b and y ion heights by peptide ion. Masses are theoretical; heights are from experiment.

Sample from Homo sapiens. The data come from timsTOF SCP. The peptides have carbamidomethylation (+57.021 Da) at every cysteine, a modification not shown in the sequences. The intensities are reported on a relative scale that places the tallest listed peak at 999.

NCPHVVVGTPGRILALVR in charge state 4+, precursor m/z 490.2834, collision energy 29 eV
387.2714,251 [y3]
449.3033,395 [y8^2+]
458.3085,371 [y4]
497.8297,999 [y9^2+]
509.1925,443 [b4]
548.3535,407 [y10^2+]
571.3926,299 [y5]
576.8642,425 [y11^2+]
608.2609,455 [b5]
626.3984,299 [y12^2+]
675.9326,838 [y13^2+]
684.4767,371 [y6]
707.3293,233 [b6]
725.4669,227 [y14^2+]
793.9963,359 [y15^2+]
806.3978,150 [b7]

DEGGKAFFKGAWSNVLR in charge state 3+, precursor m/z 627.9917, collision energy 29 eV
245.0768,312 [b2]
288.2030,270 [y2]
302.0983,513 [b3]
353.1638,76 [b7^2+]
387.2714,222 [y3]
387.7165,451 [y6^2+]
451.7458,340 [y8^2+]
487.2147,305 [b5]
501.3144,326 [y4]
515.7933,451 [y9^2+]
519.2562,389 [b10^2+]
554.7747,624 [b11^2+]
558.2518,153 [b6]
588.3464,999 [y5]
589.3275,395 [y10^2+]
647.8144,305 [b12^2+]
662.8617,652 [y11^2+]
691.3304,361 [b13^2+]
698.3802,444 [y12^2+]
705.3203,132 [b7]
748.3519,326 [b14^2+]
762.4277,493 [y13^2+]
774.4257,513 [y6]
790.9384,187 [y14^2+]
819.4492,395 [y15^2+]
845.4628,166 [y7]
852.3887,402 [b8]
902.4843,305 [y8]
1030.5792,139 [y9]
1037.5051,62 [b10]
1324.7161,340 [y11]

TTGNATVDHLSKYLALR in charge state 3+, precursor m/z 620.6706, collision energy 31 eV
359.2401,289 [y3]
374.1670,326 [b4]
445.2041,355 [b5]
449.2067,584 [b9^2+]
472.3242,703 [y4]
482.3029,696 [y8^2+]
546.2518,96 [b6]
550.8324,607 [y9^2+]
608.3458,999 [y10^2+]
613.3122,89 [b12^2+]
635.3875,548 [y5]
645.3203,392 [b7]
657.8801,548 [y11^2+]
708.4039,466 [y12^2+]
743.9225,799 [y13^2+]
751.3859,67 [b14^2+]
763.4825,488 [y6]
800.9439,266 [y14^2+]
829.4547,474 [y15^2+]
850.5145,437 [y7]
897.4061,178 [b9]
963.5986,81 [y8]
1100.6575,104 [y9]

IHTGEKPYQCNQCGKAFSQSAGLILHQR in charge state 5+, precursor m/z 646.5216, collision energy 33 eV
251.1503,400 [b2]
333.7059,444 [y5^2+]
352.1979,437 [b3]
382.2085,777 [b7^2+]
409.2194,363 [b4]
440.2365,807 [y3]
454.2773,718 [y8^2+]
538.2620,200 [b5]
553.3205,459 [y4]
605.3386,481 [y11^2+]
664.8062,651 [b11^2+]
666.3569,481 [b6]
666.4045,67 [y5]
728.8355,444 [b12^2+]
779.4886,348 [y6]
808.8508,999 [b13^2+]
836.5101,392 [y7]
907.5472,407 [y8]
926.4730,178 [b8]

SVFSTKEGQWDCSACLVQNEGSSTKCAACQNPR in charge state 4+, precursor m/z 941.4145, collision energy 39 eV
272.1717,525 [y2]
334.1761,353 [b3]
386.2146,448 [y3]
421.2082,95 [b4]
482.7404,629 [b9^2+]
514.2732,448 [y4]
522.2559,293 [b5]
575.7800,181 [b10^2+]
603.2794,534 [y10^2+]
633.2935,190 [b11^2+]
674.3039,999 [y5]
713.3088,491 [b12^2+]
718.8221,749 [y13^2+]
745.3410,293 [y6]
756.8248,508 [b13^2+]
779.3934,422 [b7]
783.3434,836 [y14^2+]
792.3434,896 [b14^2+]
816.3781,198 [y7]
836.4149,319 [b8]
840.3649,422 [y15^2+]
872.3587,542 [b15^2+]
904.3942,577 [y16^2+]
928.9008,413 [b16^2+]
953.9283,827 [y17^2+]
964.4734,413 [b9]
976.4088,396 [y8]
978.4349,465 [b17^2+]
1010.4704,715 [y18^2+]
1042.4642,267 [b18^2+]
1090.4857,568 [y19^2+]
1126.0043,482 [y20^2+]
1169.5203,560 [y21^2+]
1205.5514,422 [y10]
1249.5356,276 [y22^2+]
1265.5797,172 [b11]
1279.5498,379 [b23^2+]
1292.5834,258 [y11]

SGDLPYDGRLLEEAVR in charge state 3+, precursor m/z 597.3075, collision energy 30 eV
260.0877,758 [b3]
345.2245,861 [y3]
373.1718,666 [b4]
470.2245,356 [b5]
474.2671,666 [y4]
521.8038,999 [y9^2+]
579.3173,505 [y10^2+]
603.3097,482 [y5]
660.8489,643 [y11^2+]
709.3754,804 [y12^2+]
716.3937,436 [y6]
823.4308,781 [y14^2+]
829.4778,735 [y7]

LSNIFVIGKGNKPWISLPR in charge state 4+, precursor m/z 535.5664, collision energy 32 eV
272.1717,178 [y2]
315.1663,434 [b3]
385.2558,416 [y3]
428.2504,228 [b4]
434.7556,348 [y7^2+]
472.2878,999 [y4]
498.8031,203 [y8^2+]
575.3188,359 [b5]
585.3719,316 [y5]
648.3828,270 [y11^2+]
676.8935,153 [y12^2+]
733.4355,395 [y13^2+]
771.4512,384 [y6]
782.9697,153 [y14^2+]
844.4927,85 [b8]
856.5040,231 [y15^2+]
868.5040,437 [y7]
996.5989,68 [y8]
1110.6418,114 [y9]
1167.6633,78 [y10]

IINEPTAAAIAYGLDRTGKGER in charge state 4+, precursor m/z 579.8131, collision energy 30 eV
227.1754,297 [b2]
341.2183,359 [b3]
361.1830,318 [y3]
402.2278,871 [y7^2+]
459.7412,230 [y8^2+]
470.2609,133 [b4]
489.2780,307 [y4]
516.2833,333 [y9^2+]
544.7940,610 [y10^2+]
546.2994,338 [y5]
626.3256,999 [y11^2+]
647.3471,102 [y6]
661.8442,563 [y12^2+]
668.3614,241 [b6]
718.3862,548 [y13^2+]
739.3985,420 [b7]
753.9048,707 [y14^2+]
789.4233,528 [y15^2+]
803.4482,251 [y7]
810.4356,522 [b8]
824.9419,369 [y16^2+]
875.4658,277 [y17^2+]
881.4727,374 [b9]
923.9921,292 [y18^2+]
988.5134,190 [y19^2+]
1071.5631,51 [b21^2+]

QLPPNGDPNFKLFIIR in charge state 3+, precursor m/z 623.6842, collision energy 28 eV
339.2027,414 [b3]
401.2871,308 [y3]
548.3555,893 [y4]
574.3530,723 [y9^2+]
660.3771,744 [y11^2+]
661.4396,510 [y5]
722.3468,414 [b7]
765.9250,478 [y13^2+]
814.4514,999 [y14^2+]
1050.6459,287 [y8]